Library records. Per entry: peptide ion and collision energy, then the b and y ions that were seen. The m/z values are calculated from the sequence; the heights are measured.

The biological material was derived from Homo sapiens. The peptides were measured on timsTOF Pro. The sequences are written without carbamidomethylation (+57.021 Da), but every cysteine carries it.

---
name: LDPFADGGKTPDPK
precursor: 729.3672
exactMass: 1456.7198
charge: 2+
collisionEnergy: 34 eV
mzs: [229.118,244.166,326.171,456.245,473.239,544.277,557.293,659.304,685.388,742.409,799.431,914.458,985.495,1099.542,1214.569,1229.616]
intensities: [55,73,54,39,37,52,41,22,13,44,43,100,52,21,36,21]
ann: ["b2","y2","b3","y4","b4","b5","y5","b6","y6","y7","y8","y9","y10","b11","b12","y12"]

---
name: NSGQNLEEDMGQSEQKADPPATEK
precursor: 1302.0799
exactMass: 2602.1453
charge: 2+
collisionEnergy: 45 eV
mzs: [387.162,448.240,545.293,642.346,956.505,1303.522]
intensities: [16,90,36,100,67,33]
ann: ["b4","y4","y5","y6","y9","b12"]

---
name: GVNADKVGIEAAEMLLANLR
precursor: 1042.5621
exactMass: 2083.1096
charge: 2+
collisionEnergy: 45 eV
mzs: [342.177,402.246,457.204,473.283,585.299,586.367,684.367,699.451,741.389,830.492,854.473,959.534,983.516,1030.571,1054.553,1101.609,1125.590,1230.651,1499.825]
intensities: [100,45,69,61,75,31,52,26,73,11,55,27,14,11,24,11,15,40,11]
ann: ["b4","y3","b5","y4","b6","y5","b7","y6","b8","y7","b9","y8","b10","y9","b11","y10","b12","y11","y14"]

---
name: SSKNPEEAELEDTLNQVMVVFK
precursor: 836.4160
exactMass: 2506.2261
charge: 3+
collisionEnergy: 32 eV
mzs: [294.181,303.166,386.677,393.250,417.209,486.717,492.318,539.310,543.259,589.834,607.780,623.359,643.305,647.347,665.294,711.869,715.818,722.427,768.411,772.347,772.360,829.381,832.932,843.384,850.486,893.411,942.945,964.528,972.427,997.493,1008.465,1057.999,1077.613,1085.511,1107.533,1167.088,1181.068,1214.554,1293.687,1543.712]
intensities: [55,63,49,60,32,27,62,25,43,10,76,100,11,49,80,58,82,46,11,10,97,70,11,11,66,41,72,57,44,35,22,25,38,39,43,10,71,25,57,39]
ann: ["y2","b3","b7++","y3","b4","b9++","y4","y9++","b10++","y10++","b11++","y5","b6","y11++","b12++","y12++","b13++","y6","y13++","b7","b14++","b15++","y14++","b8","y7","b16++","b17++","y8","b9","y17++","b18++","b19++","y9","b10","b20++","y20++","b21++","b11","y11","b14"]

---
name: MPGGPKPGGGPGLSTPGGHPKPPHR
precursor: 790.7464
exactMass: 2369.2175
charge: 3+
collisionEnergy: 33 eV
mzs: [366.219,409.231,434.749,506.283,540.297,552.287,568.291,590.820,634.336,634.378,719.389,731.431,751.875,767.916,820.404,868.490,901.974,925.511,932.978,990.483,1014.548,1071.569,1079.586,1098.560,1103.567,1120.096,1291.646]
intensities: [26,39,88,49,70,47,34,41,50,9,52,54,100,22,42,36,56,10,42,45,23,42,20,46,9,25,9]
ann: ["y6++","y3","y7++","y4","y10++","b13++","b6","y11++","y12++","y5","y14++","y6","b18++","y15++","b19++","y7","y19++","y8","b21++","b12","y21++","y23++","y10","b24++","b13","y24++","b15"]

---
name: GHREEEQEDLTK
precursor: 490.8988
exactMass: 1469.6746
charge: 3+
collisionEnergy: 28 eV
mzs: [248.160,305.141,351.189,361.245,367.190,369.662,433.691,476.271,480.231,498.212,555.726,605.314,609.274,612.268,638.804,662.792,733.373,738.317,866.375,991.458,1110.445]
intensities: [18,33,5,6,23,59,15,40,11,12,100,28,68,37,6,27,5,64,19,5,6]
ann: ["y2","b5++","b3","y3","y6++","b6++","b7++","y4","b4","b8++","b9++","y5","b5","b10++","y10++","b11++","y6","b6","b7","y8","b9"]

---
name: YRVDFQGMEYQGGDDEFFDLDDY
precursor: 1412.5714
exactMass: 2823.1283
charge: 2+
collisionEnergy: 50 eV
mzs: [412.135,640.246,681.336,787.314,997.456,1407.522]
intensities: [15,17,55,100,17,49]
ann: ["y3","y5","b5","y6","b8","y12"]

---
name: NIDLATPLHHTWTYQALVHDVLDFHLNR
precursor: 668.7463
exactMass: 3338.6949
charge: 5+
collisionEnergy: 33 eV
mzs: [228.134,270.156,289.162,343.161,343.690,401.204,402.246,456.245,457.746,488.267,507.280,527.282,539.305,556.796,564.793,628.330,633.323,682.857,686.373,700.359,725.383,739.399,774.918,801.400,838.947,896.444,914.484,920.479,971.003,988.505,1013.553,1064.042,1112.585,1114.566,1128.580,1183.095,1251.625,1265.639,1364.707]
intensities: [13,21,14,31,15,3,18,15,21,13,20,6,25,10,15,21,100,14,57,16,16,13,33,14,16,3,36,20,27,13,11,28,7,16,27,6,6,9,18]
ann: ["b2","y4++","y2","b3","y5++","y6++","y3","b4","y7++","b9++","y8++","b5","y4","b10++","y9++","b6","y10++","y11++","y5","b12++","b7","y12++","y13++","y6","y14++","b15++","y7","y15++","y16++","b17++","y8","y17++","b10","y18++","y9","y19++","y20++","y10","y11"]

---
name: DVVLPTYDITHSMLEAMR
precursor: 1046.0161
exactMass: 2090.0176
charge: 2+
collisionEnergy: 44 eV
mzs: [215.103,314.171,377.197,427.255,506.239,619.323,625.356,788.419,837.396,974.455,1075.502,1188.586,1303.613]
intensities: [100,75,37,38,31,86,75,35,17,62,82,83,15]
ann: ["b2","b3","y3","b4","y4","y5","b6","b7","y7","y8","y9","y10","y11"]

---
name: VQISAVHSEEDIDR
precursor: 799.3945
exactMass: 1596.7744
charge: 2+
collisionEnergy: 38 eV
mzs: [518.257,822.447,863.374,1000.433,1099.501,1257.571]
intensities: [100,21,60,77,75,90]
ann: ["y4","b8","y7","y8","y9","y11"]

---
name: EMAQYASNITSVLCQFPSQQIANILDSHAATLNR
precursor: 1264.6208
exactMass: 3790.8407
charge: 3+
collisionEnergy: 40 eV
mzs: [289.162,460.186,503.294,549.289,574.331,605.831,623.249,645.368,662.852,694.286,698.371,754.913,781.319,818.942,869.459,895.361,975.014,984.486,1008.445,1048.548,1109.493,1112.577,1192.592,1196.525,1249.134,1298.669,1342.185,1392.708,1549.788]
intensities: [60,78,41,86,26,76,12,43,70,12,30,100,12,67,27,33,49,24,42,56,14,24,48,15,35,15,56,59,24]
ann: ["y2","b4","y4","y10++","y5","y11++","b5","y6","y12++","b6","y13++","y14++","b7","y15++","y8","b8","y18++","y9","b9","y19++","b10","y20++","y21++","b11","y22++","y23++","y24++","y25++","y28++"]

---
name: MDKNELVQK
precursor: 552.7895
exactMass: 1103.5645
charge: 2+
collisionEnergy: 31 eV
mzs: [247.075,275.171,374.240,375.170,487.324,489.213,616.366,618.255,730.409,731.339,830.408,858.504,958.466,973.531]
intensities: [60,71,31,83,60,16,57,68,26,68,100,14,31,27]
ann: ["b2","y2","y3","b3","y4","b4","y5","b5","y6","b6","b7","y7","b8","y8"]